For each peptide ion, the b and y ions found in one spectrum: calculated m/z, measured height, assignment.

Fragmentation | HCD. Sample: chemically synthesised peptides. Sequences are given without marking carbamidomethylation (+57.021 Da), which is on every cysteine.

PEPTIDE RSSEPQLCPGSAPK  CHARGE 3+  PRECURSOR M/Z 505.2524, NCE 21
1. 147.113: 1 (y1)
2. 230.611: 1 (b4 2+)
3. 244.140: 1 (b2)
4. 244.166: 5 (y2)
5. 278.658: 16 (y6 2+)
6. 279.138: 1 (b5 2+)
7. 315.203: 1 (y3)
8. 331.172: 1 (b3)
9. 343.167: 25 (b6 2+)
10. 358.673: 13 (y7 2+)
11. 399.709: 37 (b7 2+)
12. 402.235: 1 (y4)
13. 415.215: 7 (y8 2+)
14. 459.256: 2 (y5)
15. 460.215: 33 (b4)
16. 479.245: 1 (y9 2+)
17. 479.724: 25 (b8 2+)
18. 527.771: 13 (y10 2+)
19. 556.309: 100 (y6)
20. 556.761: 1 (b10 2+)
21. 600.277: 1 (b11 2+)
22. 635.796: 1 (b12 2+)
23. 635.808: 1 (y12 2+)
24. 684.322: 1 (b13 2+)
25. 685.326: 45 (b6)
26. 716.340: 39 (y7)
27. 798.410: 24 (b7)
28. 829.424: 23 (y8)
29. 957.482: 1 (y9)
30. 958.441: 6 (b8)

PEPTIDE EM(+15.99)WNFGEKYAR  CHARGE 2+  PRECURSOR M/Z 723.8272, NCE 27
1. 175.119: 11 (y1)
2. 246.156: 7 (y2)
3. 277.085: 17 (b2)
4. 409.219: 13 (y3)
5. 463.165: 2 (b3)
6. 492.749: 2 (y8 2+)
7. 537.314: 13 (y4)
8. 585.788: 25 (y9 2+)
9. 659.306: 11 (y10 2+)
10. 666.357: 3 (y5)
11. 723.378: 100 (y6)
12. 870.447: 17 (y7)
13. 984.490: 19 (y8)
14. 1170.569: 23 (y9)

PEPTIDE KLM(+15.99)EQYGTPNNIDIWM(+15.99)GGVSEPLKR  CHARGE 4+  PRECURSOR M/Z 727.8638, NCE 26
1. 175.119: 6 (y1)
2. 242.186: 1 (b2)
3. 365.216: 2 (y6 2+)
4. 389.222: 3 (b3)
5. 405.197: 3 (b6 2+)
6. 414.751: 2 (y7 2+)
7. 433.707: 5 (b7 2+)
8. 471.772: 5 (y9 2+)
9. 484.231: 11 (b8 2+)
10. 513.351: 8 (y4)
11. 518.264: 2 (b4)
12. 545.290: 10 (y10 2+)
13. 638.329: 29 (y11 2+)
14. 646.323: 12 (b5)
15. 646.801: 8 (b11 2+)
16. 648.000: 100 (y17 3+)
17. 681.682: 4 (y18 3+)
18. 694.871: 19 (y12 2+)
19. 703.343: 18 (b12 2+)
20. 729.425: 13 (y6)
21. 752.385: 89 (y13 2+)
22. 808.927: 22 (y14 2+)
23. 828.494: 3 (y7)
24. 865.948: 15 (y15 2+)
25. 922.970: 15 (y16 2+)
26. 942.537: 12 (y9)
27. 967.455: 43 (b8)
28. 971.496: 52 (y17 2+)
29. 1022.020: 2 (y18 2+)
30. 1050.531: 4 (y19 2+)
31. 1089.572: 4 (y10)
32. 1178.551: 2 (b10)
33. 1275.651: 2 (y11)

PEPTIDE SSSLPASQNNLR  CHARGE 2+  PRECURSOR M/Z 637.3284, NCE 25
1. 175.071: 3 (b2)
2. 175.119: 2 (y1)
3. 262.103: 12 (b3)
4. 288.203: 1 (y2)
5. 375.187: 7 (b4)
6. 401.712: 1 (y7 2+)
7. 402.246: 1 (y3)
8. 450.238: 56 (y8 2+)
9. 472.240: 1 (b5)
10. 506.780: 6 (y9 2+)
11. 516.289: 2 (y4)
12. 543.277: 1 (b6)
13. 550.296: 1 (y10 2+)
14. 630.309: 1 (b7)
15. 644.347: 3 (y5)
16. 731.379: 8 (y6)
17. 802.417: 6 (y7)
18. 899.469: 100 (y8)
19. 986.454: 1 (b10)
20. 1012.553: 2 (y9)
21. 1099.585: 2 (y10)

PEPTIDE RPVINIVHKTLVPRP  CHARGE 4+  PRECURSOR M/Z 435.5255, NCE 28
1. 116.071: 1 (y1)
2. 185.116: 9 (y3 2+)
3. 233.660: 1 (b4 2+)
4. 234.650: 1 (y4 2+)
5. 254.161: 18 (b2)
6. 272.172: 8 (y2)
7. 290.682: 6 (b5 2+)
8. 316.531: 1 (y8 3+)
9. 341.716: 1 (y6 2+)
10. 347.224: 3 (b6 2+)
11. 349.554: 2 (y9 3+)
12. 353.226: 56 (b9 3+)
13. 353.230: 56 (b3)
14. 369.224: 100 (y3)
15. 386.908: 1 (b10 3+)
16. 387.249: 2 (y10 3+)
17. 405.763: 3 (y7 2+)
18. 424.603: 1 (b11 3+)
19. 425.263: 2 (y11 3+)
20. 457.626: 2 (b12 3+)
21. 462.958: 1 (y12 3+)
22. 465.288: 9 (b8 2+)
23. 466.314: 18 (b4)
24. 468.293: 9 (y4)
25. 474.293: 32 (y8 2+)
26. 523.827: 23 (y9 2+)
27. 579.859: 6 (b10 2+)
28. 580.357: 37 (b5)
29. 580.369: 37 (y10 2+)
30. 581.377: 11 (y5)
31. 636.401: 6 (b11 2+)
32. 637.391: 18 (y11 2+)
33. 682.425: 8 (y6)
34. 685.935: 1 (b12 2+)
35. 693.441: 8 (b6)
36. 693.933: 1 (y12 2+)
37. 792.509: 2 (b7)
38. 810.520: 7 (y7)
39. 929.568: 1 (b8)
40. 947.578: 2 (y8)
41. 1046.647: 1 (y9)